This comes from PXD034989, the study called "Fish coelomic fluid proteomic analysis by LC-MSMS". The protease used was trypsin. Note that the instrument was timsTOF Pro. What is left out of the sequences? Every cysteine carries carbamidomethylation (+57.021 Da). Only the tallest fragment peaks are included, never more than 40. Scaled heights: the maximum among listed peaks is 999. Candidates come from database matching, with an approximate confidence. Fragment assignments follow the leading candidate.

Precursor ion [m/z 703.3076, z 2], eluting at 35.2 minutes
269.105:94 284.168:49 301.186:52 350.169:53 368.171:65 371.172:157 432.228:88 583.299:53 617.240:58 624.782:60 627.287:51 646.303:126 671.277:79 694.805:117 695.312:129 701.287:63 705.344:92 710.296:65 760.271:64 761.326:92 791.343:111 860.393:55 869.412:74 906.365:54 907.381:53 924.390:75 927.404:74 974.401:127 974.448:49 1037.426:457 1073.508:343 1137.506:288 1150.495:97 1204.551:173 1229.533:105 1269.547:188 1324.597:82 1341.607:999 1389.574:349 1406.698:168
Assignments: 301.186 -> y3; 432.228 -> y4; 710.296 -> y6; 924.390 -> y8; 1137.506 -> y10; 269.105 -> b2; 368.171 -> b3; 974.401 -> b8; 646.303 -> y6-CH4SO; 761.326 -> y7-CH4SO; 860.393 -> y8-CH4SO; 906.365 -> y8-H2O; 907.381 -> y8-NH3; 1073.508 -> y10-CH4SO; 1204.551 -> y11-CH4SO; 350.169 -> b3-H2O; 694.805 -> precursor-NH3²⁺; 695.312 -> precursor-NH3²⁺+i
Possible peptides:
1. HMVNVDM(+15.99)MMGPK: 0.55
2. HMVNVDMM(+15.99)MGPK: 0.40
Same sequence; the site is what is uncertain.
Probable co-eluting peptide: CPLMDCEFAHK, charge 2, m/z 704.30; its peaks: 284.168 -> y2; 371.172 -> b3; 617.240 -> b5; 791.343 -> y6; 1150.495 -> y9